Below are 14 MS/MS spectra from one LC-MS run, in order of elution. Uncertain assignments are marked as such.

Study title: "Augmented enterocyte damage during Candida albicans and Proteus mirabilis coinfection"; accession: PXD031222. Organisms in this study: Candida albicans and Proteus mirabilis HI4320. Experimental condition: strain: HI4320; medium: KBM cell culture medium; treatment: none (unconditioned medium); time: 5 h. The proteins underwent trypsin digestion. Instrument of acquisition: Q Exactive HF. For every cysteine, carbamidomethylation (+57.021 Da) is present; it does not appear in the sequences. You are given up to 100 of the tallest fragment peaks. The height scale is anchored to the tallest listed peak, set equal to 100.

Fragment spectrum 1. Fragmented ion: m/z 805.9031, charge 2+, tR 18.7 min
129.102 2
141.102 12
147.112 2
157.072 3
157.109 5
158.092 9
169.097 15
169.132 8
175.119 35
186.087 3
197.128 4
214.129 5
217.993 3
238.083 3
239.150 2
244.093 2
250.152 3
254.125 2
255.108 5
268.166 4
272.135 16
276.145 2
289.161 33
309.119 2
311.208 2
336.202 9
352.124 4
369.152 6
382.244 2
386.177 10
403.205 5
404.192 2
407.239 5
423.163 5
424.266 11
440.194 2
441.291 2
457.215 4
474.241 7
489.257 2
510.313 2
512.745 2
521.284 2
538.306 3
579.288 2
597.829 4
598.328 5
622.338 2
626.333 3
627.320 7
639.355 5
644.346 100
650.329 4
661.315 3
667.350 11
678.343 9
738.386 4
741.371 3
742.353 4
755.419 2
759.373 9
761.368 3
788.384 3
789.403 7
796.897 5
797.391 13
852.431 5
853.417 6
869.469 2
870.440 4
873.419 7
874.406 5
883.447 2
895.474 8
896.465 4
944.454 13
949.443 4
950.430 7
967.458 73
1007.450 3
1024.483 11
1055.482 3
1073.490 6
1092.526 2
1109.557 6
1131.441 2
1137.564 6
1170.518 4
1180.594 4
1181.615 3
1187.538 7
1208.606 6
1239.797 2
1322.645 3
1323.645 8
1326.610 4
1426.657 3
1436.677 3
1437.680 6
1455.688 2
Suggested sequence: APVRNEANN[Deamidated]GLANNR, 99%
Mods: deamidation on N9
Annotated peaks:
644.346	y6+
967.458	b9+
175.119	y1+
289.161	y2+
272.135	y2-NH3+
169.097	b2+
944.454	y9+
797.391	precursor-NH3++
141.102	a2+
667.350	b6+
424.266	b4+
1024.483	b10+
386.177	y3-NH3+
158.092	y1-NH3+
759.373	y7+
169.132	int. PV-CO
873.419	y8+
627.320	y6-NH3+
1187.538	y11+
474.241	y4+
950.430	b9-NH3+
1137.564	b11+
1208.606	b12+
1073.490	y10+
1437.680	b14+ isotope
852.431	b8+
157.109	y1-H2O+
407.239	b4-NH3+
796.897	precursor-H2O++
639.355	a6+
403.205	y3+
742.353	y7-NH3+
197.128	int. PV
738.386	b7+
1326.610	y12-NH3+
949.443	b9-H2O+
457.215	y4-NH3+
1170.518	y11-NH3+
650.329	b6-NH3+
268.166	b3+
1055.482	y10-H2O+
1436.677	b14+
186.087	int. AN
538.306	b5+
250.152	b3-H2O+
1322.645	b13+
1007.450	b10-NH3+
521.284	b5-NH3+
244.093	int. NE
510.313	a5+
512.745	b10++

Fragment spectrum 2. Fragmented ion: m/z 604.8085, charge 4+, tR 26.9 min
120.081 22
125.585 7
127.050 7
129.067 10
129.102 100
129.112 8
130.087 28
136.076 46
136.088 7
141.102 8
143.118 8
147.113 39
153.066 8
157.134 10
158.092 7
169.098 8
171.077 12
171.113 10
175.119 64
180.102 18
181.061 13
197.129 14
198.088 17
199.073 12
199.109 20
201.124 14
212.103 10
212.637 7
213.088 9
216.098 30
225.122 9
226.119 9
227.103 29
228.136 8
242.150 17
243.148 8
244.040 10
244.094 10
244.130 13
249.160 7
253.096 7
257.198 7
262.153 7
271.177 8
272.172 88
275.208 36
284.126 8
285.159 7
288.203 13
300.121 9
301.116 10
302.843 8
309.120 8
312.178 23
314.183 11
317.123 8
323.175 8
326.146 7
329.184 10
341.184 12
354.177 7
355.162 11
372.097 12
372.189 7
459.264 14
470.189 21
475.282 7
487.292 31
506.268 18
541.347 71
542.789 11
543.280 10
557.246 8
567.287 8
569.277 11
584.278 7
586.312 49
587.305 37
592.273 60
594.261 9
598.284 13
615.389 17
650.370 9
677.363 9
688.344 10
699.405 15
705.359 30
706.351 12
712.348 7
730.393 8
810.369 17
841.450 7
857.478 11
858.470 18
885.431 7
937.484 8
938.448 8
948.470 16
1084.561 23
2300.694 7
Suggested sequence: KNEGYLQSQLGNPEGADKPN[Deamidated]KK, 90%
Mods: deamidation on N20
Annotated peaks:
129.102	y1-H2O+
592.273	b5+
136.076	Y immonium
147.113	y1+
275.208	y2+
487.292	y4+
705.359	b6+
130.087	y1-NH3+
1084.561	y10+
470.189	int. PEGAD
858.470	y8+
615.389	y5+
598.284	int. PEGADK
706.351	b13-H2O++
341.184	int. DKP
542.789	y10++
355.162	b3-NH3+
301.116	int. NEG
329.184	int. LQS
244.094	int. GAD
226.119	b2-NH3+
677.363	a6+
284.126	int. PEG
243.148	b2+
354.177	b3-H2O+
841.450	y8-NH3+
257.198	y2-H2O+
372.189	b3+
285.159	int. LGN

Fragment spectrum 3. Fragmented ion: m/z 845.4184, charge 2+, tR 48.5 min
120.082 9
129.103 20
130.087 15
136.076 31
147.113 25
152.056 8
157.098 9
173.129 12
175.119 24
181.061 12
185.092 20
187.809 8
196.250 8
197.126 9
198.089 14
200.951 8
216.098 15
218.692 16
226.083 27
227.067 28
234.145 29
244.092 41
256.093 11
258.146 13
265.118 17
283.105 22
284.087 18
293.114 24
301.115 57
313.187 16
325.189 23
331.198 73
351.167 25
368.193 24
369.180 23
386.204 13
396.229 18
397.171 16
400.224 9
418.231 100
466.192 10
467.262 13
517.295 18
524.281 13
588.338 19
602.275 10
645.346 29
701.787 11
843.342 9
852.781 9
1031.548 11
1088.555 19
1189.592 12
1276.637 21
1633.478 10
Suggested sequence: QN[Deamidated]GLSTGSDIQAVSPSK, 99%
Mods: deamidation on N2
Annotated peaks:
418.231	y4+
331.198	y3+
301.115	b3+
244.092	b2+
234.145	y2+
227.067	b2-NH3+
226.083	b2-H2O+
147.113	y1+
283.105	b3-H2O+
1276.637	y13+
129.103	y1-H2O+
185.092	int. SP
1088.555	y11+
588.338	y6+
284.087	b3-NH3+
517.295	y5+
397.171	b4-NH3+
313.187	y3-H2O+
216.098	a2+
130.087	y1-NH3+
386.204	int. QAVS
258.146	int. GLS
1189.592	y12+
1031.548	y10+
602.275	b6+
843.342	b9-H2O+
400.224	y4-H2O+
157.098	int. SP-CO

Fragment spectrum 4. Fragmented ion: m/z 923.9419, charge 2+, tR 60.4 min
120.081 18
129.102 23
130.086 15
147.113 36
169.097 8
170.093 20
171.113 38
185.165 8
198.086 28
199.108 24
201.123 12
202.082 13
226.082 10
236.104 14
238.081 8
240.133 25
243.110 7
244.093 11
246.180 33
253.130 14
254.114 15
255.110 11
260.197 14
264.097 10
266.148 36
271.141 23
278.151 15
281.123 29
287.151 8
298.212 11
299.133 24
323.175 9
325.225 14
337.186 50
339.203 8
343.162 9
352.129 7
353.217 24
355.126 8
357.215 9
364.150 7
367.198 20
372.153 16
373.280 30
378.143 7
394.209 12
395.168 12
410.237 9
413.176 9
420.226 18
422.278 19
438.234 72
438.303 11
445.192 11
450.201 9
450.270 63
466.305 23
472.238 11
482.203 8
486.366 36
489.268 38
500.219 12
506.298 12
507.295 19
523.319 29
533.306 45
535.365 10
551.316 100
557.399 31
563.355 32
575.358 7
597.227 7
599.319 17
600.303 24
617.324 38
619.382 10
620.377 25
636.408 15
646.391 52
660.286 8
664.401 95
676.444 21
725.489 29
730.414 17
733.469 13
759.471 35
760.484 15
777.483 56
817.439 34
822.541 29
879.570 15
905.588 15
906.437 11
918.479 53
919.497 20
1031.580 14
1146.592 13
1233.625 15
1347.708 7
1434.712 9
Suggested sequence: [Delta:H(2)C(2)]-NGTNSNSDITSIQNEVK, 85%
Mods: an acetaldehyde adduct on the N-terminus
Annotated peaks:
918.479	y8+
489.268	y4+
617.324	y5+
147.113	y1+
817.439	y7+
246.180	y2+
281.123	b3-H2O+
198.086	b2+
299.133	b3+
600.303	y5-NH3+
129.102	y1-H2O+
271.141	a3+
170.093	a2+
599.319	y5-H2O+
730.414	y6+
130.086	y1-NH3+
1233.625	y11+
1031.580	y9+
1146.592	y10+
395.168	b4-H2O+
500.219	b5+
472.238	y4-NH3+
343.162	int. NEV
413.176	b4+
1434.712	y13+
357.215	y3-H2O+
482.203	b5-H2O+
597.227	b6-NH3+

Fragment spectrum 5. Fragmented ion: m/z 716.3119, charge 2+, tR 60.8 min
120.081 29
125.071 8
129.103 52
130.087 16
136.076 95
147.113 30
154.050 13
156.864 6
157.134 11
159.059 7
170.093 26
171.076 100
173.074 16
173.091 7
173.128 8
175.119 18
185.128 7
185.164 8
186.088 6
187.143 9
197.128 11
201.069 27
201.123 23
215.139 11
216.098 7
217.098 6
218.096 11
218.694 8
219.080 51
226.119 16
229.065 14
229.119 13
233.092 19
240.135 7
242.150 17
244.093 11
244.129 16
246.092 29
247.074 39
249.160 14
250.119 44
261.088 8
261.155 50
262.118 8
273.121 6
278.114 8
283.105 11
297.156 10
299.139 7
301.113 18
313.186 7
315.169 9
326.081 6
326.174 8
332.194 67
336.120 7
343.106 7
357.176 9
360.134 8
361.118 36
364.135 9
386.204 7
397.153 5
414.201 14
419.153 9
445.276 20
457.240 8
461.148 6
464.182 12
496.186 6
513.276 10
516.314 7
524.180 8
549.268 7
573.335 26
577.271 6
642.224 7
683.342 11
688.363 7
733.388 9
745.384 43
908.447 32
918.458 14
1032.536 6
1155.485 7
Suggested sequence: N[Deamidated]MNYYGDGAIANK, 55%; or NMN[Deamidated]YYGDGAIANK, 40%
Annotated peaks, taking the likeliest candidate:
136.076	Y immonium
332.194	y3+
129.103	y1-H2O+
219.080	a2+
261.155	y2+
745.384	y8+
247.074	b2+
361.118	b3+
908.447	y9+
147.113	y1+
573.335	y6+
445.276	y4+
301.113	int. GDGA
242.150	int. GAI
130.087	y1-NH3+
244.129	y2-NH3+
229.065	b2-H2O+
244.093	int. DGA
315.169	y3-NH3+
357.176	int. DGAI
524.180	b4+
516.314	y5+
688.363	y7+
343.106	b3-H2O+
313.186	int. GAIA
336.120	int. YGD
496.186	a4+

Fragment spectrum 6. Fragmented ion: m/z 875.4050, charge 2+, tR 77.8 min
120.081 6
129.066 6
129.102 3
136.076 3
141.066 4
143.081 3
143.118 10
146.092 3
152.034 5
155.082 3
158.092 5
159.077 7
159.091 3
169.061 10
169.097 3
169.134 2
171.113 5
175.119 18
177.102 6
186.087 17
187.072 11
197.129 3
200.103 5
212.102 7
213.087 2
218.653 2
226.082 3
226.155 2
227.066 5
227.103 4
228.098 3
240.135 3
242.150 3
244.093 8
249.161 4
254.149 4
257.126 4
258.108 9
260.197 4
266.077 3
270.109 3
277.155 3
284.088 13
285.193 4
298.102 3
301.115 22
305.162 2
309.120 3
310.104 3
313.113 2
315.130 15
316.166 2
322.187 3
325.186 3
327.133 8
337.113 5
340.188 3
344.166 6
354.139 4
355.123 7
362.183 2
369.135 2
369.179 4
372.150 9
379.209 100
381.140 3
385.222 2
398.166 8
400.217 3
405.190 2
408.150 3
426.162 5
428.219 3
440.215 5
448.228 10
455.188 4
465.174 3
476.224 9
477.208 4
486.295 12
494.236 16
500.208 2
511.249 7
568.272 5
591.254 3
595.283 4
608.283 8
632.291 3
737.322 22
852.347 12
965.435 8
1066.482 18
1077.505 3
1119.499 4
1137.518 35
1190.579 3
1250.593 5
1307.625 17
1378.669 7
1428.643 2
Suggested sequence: GQDAAGIATIDENN[Deamidated]GFR, 99%
Mods: deamidation on N14
Annotated peaks:
379.209	y3+
1137.518	y10+
737.322	y6+
301.115	b3+
1066.482	y9+
175.119	y1+
186.087	b2+
1307.625	y12+
494.236	y4+
315.130	int. QDA
284.088	b3-NH3+
852.347	y7+
187.072	int. DA
143.118	int. GI-CO
169.061	b2-NH3+
372.150	b4+
258.108	int. DAA
476.224	y4-H2O+
965.435	y8+
608.283	y5+
244.093	int. QD
1378.669	y13+
355.123	b4-NH3+
159.077	int. DA-CO
129.066	int. AG
120.081	F immonium
1250.593	y11+
158.092	a2+
426.162	b5-NH3+
171.113	int. GI
200.103	int. AAG
595.283	b7-H2O+
1119.499	y10-H2O+
477.208	y4-NH3+
354.139	b4-H2O+
143.081	int. AA
591.254	y5-NH3+
242.150	int. AGI
322.187	y2+
362.183	y3-NH3+
500.208	b6+
305.162	y2-NH3+

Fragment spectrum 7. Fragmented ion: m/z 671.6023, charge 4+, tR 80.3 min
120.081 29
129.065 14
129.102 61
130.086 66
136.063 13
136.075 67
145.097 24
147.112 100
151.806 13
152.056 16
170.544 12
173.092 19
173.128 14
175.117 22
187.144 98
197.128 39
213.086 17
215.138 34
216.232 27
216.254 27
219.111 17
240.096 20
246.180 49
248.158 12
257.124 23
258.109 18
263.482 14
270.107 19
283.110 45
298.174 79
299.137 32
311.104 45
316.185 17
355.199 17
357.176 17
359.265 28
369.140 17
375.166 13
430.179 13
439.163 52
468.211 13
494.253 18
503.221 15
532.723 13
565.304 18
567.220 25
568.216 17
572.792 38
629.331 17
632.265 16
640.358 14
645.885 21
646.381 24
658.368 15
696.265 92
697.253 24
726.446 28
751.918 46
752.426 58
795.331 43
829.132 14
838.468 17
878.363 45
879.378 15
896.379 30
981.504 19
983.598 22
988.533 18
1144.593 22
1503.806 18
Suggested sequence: M[Oxidation]YQQEVTITAPN[Deamidated]GLHTRPAAQLVK, 90%
Mods: oxidation on M1 and deamidation on N12
Annotated peaks:
147.112	y1+
696.265	b5+
298.174	int. TIT-H2O
136.075	Y immonium
130.086	y1-NH3+
129.102	y1-H2O+
752.426	y14++ isotope
439.163	b3+
246.180	y2+
751.918	y14++
878.363	b7-H2O+
311.104	b2+
283.110	a2+
795.331	b6+
896.379	b7+
359.265	y3+
726.446	y7+
567.220	b4+
646.381	y12++ isotope
983.598	y9+
645.885	y12++
270.107	int. PN[Deamidated]G
357.176	int. QEV
316.185	int. TIT
632.265	b5-CH4SO+
503.221	b4-CH4SO+
375.166	b3-CH4SO+

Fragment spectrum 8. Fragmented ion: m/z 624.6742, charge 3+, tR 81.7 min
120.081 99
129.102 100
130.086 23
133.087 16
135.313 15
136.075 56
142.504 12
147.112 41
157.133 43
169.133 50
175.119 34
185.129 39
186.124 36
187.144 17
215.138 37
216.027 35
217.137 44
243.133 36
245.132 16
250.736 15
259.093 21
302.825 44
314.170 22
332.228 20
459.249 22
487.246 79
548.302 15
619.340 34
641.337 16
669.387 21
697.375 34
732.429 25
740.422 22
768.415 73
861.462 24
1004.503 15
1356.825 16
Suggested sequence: RGCLPIALEEIATDGKK with an M+1 precursor, 99%
Mods: only the fixed ones
Annotated peaks:
129.102	y1-H2O+
487.246	b4+
768.415	b7+
147.112	y1+
619.340	y6+
697.375	b6+
732.429	y7+
861.462	y8+
130.086	y1-NH3+
314.170	int. ALE
740.422	y14-H2O++
459.249	a4+
669.387	a6+
332.228	y3+
548.302	y5+

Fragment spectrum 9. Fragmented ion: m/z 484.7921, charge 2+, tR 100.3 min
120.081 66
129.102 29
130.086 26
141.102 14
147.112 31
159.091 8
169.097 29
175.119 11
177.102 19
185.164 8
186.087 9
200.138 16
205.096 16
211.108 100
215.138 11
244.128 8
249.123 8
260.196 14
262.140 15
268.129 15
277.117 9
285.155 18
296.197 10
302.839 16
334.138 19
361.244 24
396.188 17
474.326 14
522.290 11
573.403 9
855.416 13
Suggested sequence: LN[Ammonia-loss]GQVITIK, 70%
Annotated peaks:
211.108	b2+
147.112	y1+
129.102	y1-H2O+
130.086	y1-NH3+
361.244	y3+
285.155	int. GQV
396.188	b4+
268.129	b3+
474.326	y4+
260.196	y2+
215.138	int. IT
573.403	y5+
186.087	int. GQ

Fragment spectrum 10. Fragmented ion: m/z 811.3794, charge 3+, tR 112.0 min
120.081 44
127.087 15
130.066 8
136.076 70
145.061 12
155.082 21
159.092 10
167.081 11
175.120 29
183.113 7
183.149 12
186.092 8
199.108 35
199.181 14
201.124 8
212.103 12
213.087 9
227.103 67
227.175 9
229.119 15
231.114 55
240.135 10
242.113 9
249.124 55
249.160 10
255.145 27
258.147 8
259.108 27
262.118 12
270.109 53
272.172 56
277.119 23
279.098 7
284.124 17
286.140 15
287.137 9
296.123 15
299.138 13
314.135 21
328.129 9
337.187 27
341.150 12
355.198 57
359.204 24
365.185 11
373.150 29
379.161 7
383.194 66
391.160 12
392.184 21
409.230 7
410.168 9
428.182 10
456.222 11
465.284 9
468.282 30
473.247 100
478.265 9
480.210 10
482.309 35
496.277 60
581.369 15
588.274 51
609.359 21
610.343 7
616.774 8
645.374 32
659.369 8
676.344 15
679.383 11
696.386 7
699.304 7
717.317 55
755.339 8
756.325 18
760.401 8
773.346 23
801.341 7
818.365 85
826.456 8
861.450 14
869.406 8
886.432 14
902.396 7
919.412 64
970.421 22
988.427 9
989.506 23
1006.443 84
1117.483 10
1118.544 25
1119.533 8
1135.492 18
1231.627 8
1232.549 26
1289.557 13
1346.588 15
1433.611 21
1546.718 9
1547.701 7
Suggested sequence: EFNPN[Deamidated]GIILSGGPESTTEDNSPR, 98%
Mods: deamidation on N5
Annotated peaks:
473.247	y4+
818.365	y7+
1006.443	y9+
227.103	int. PE
383.194	int. PN[Deamidated]GI
919.412	y8+
496.277	int. PN[Deamidated]GII
272.172	y2+
249.124	a2+
717.317	y6+
270.109	int. PN[Deamidated]G
588.274	y5+
120.081	F immonium
199.108	int. PE-CO
175.120	y1+
373.150	b3-H2O+
259.108	b2-H2O+
255.145	y2-NH3+
1232.549	y11+
359.204	y3+
773.346	b7+
277.119	b2+
609.359	int. PN[Deamidated]GIIL
155.082	int. GP
1433.611	y14+
314.135	int. PES
1135.492	y10+
756.325	b7-NH3+
284.124	int. GPE
296.123	int. PES-H2O
286.140	int. N[Deamidated]GI
1346.588	y13+
127.087	int. GP-CO
886.432	b8+
199.181	int. II-CO
299.138	int. NSP
1289.557	y12+
391.160	b3+
145.061	int. SG
262.118	int. FN
212.103	int. NP
456.222	y4-NH3+
240.135	int. LSG-H2O
1117.483	y10-H2O+
227.175	int. II
988.427	y9-H2O+
213.087	int. PN[Deamidated]
201.124	int. LS
616.774	y11++
258.147	int. LSG
755.339	b7-H2O+
869.406	b8-NH3+
699.304	y6-H2O+
801.341	y7-NH3+
183.113	int. LS-H2O

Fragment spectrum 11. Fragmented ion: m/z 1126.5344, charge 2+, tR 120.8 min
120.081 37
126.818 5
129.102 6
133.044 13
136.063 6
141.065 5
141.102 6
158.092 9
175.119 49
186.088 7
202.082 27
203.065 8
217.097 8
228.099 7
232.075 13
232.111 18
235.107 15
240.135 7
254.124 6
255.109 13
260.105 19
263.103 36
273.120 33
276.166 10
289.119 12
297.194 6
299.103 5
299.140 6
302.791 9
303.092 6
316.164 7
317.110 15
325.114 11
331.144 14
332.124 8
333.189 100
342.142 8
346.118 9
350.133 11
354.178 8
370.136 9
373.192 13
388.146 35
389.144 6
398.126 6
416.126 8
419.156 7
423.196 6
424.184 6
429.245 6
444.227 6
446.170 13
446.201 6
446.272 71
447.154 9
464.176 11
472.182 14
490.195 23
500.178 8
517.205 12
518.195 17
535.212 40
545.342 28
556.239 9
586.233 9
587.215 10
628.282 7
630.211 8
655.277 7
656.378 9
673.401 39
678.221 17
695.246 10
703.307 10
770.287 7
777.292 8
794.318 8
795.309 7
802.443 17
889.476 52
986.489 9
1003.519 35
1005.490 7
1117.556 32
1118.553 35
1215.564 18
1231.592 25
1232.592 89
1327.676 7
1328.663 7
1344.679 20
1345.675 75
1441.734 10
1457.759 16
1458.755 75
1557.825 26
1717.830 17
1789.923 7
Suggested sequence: FDSNACVLLNN[Deamidated]NSEQVIGTR, 50%; or FDSNACVLLN[Deamidated]NNSEQVIGTR, 45%
Annotated peaks, taking the likeliest candidate:
333.189	y3+
1232.592	y11+
1458.755	y13+
1345.675	y12+
446.272	y4+
889.476	y8+
175.119	y1+
535.212	b5+
673.401	y6+
120.081	F immonium
263.103	b2+
388.146	int. DSNA
1118.553	y10+
1003.519	y9+
273.120	int. SNA
545.342	y5+
202.082	int. SN
1557.825	y14+
260.105	int. CV
232.111	int. CV-CO
1215.564	y11-NH3+
518.195	b5-NH3+
678.221	b6-NH3+
802.443	y7+
317.110	int. DSN
235.107	a2+
331.144	int. ACV
255.109	int. SNA-H2O
232.075	int. AC
133.044	C(cam) immonium
373.192	int. CVL
446.170	b4-H2O+
517.205	b5-H2O+
464.176	b4+
350.133	b3+
1441.734	y13-NH3+
695.246	b6+
276.166	y2+
346.118	int. NAC
656.378	y6-NH3+
447.154	b4-NH3+
986.489	y9-NH3+
158.092	y1-NH3+
332.124	b3-H2O+
203.065	int. DS
794.318	b7+
777.292	b7-NH3+
316.164	y3-NH3+
1327.676	y12-H2O+
186.088	int. NA
429.245	y4-NH3+
444.227	int. ACVL

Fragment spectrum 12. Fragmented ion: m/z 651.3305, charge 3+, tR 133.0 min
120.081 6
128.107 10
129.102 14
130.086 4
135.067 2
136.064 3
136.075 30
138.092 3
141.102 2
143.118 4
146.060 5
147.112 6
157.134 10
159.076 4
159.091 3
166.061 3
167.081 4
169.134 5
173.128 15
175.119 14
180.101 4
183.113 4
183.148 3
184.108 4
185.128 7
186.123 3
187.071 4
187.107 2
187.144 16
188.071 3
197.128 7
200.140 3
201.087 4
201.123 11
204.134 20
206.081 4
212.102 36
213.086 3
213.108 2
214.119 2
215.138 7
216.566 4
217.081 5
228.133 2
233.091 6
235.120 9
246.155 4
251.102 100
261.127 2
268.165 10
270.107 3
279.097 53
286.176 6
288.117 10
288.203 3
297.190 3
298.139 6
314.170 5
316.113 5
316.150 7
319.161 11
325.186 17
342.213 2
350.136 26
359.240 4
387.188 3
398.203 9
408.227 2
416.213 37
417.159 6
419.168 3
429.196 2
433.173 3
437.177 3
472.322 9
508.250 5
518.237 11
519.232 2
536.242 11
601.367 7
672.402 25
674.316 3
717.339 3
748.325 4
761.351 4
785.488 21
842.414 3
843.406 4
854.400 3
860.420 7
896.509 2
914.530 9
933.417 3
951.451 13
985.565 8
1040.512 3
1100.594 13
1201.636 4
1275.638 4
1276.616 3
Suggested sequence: DYALTLPNLPHDSVPN[Deamidated]GK, 99%
Mods: deamidation on N16
Annotated peaks:
251.102	a2+
279.097	b2+
416.213	y4+
136.075	Y immonium
350.136	b3+
204.134	y2+
325.186	int. LPN
129.102	y1-H2O+
951.451	y9+
319.161	y3+
536.242	int. PHDSV
268.165	int. ALT-H2O
398.203	y4-H2O+
147.112	y1+
286.176	int. ALT
130.086	y1-NH3+
1275.638	y12+
270.107	int. PN[Deamidated]G
854.400	y8+
186.123	y2-H2O+
717.339	y7+
437.177	int. PHDS
187.107	y2-NH3+

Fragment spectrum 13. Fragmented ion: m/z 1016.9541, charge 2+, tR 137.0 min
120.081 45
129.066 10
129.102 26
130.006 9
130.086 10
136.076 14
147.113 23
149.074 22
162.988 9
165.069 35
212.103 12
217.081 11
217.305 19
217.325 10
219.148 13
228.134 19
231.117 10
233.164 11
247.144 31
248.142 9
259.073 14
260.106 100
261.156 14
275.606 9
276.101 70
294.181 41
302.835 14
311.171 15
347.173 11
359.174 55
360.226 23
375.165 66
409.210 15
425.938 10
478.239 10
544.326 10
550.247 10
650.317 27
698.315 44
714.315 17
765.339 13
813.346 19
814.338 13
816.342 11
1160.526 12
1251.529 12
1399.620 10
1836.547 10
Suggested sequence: M[Oxidation]QVFLVGGEENN[Deamidated]GTMDFK, 70%
Annotated peaks:
276.101	b2+
375.165	b3+
120.081	F immonium
698.315	y6+
294.181	y2+
129.102	y1-H2O+
360.226	int. VFL
147.113	y1+
813.346	y7+
409.210	y3+
311.171	b3-CH4SO+
259.073	b2-NH3+
212.103	b2-CH4SO+
347.173	a3+
130.086	y1-NH3+

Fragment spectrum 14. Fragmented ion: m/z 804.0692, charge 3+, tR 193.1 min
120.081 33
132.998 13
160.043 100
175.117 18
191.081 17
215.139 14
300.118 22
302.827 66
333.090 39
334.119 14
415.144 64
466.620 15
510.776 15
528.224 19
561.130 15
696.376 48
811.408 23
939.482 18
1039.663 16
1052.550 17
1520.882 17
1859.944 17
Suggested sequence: [Delta:H(2)C(2)]-SGEDIFGDGVLEILQDGFGFLR, 40%
Annotated peaks:
415.144	b4+
696.376	y6+
120.081	F immonium
811.408	y7+
300.118	b3+
528.224	b5+
175.117	y1+
939.482	y8+
1052.550	y9+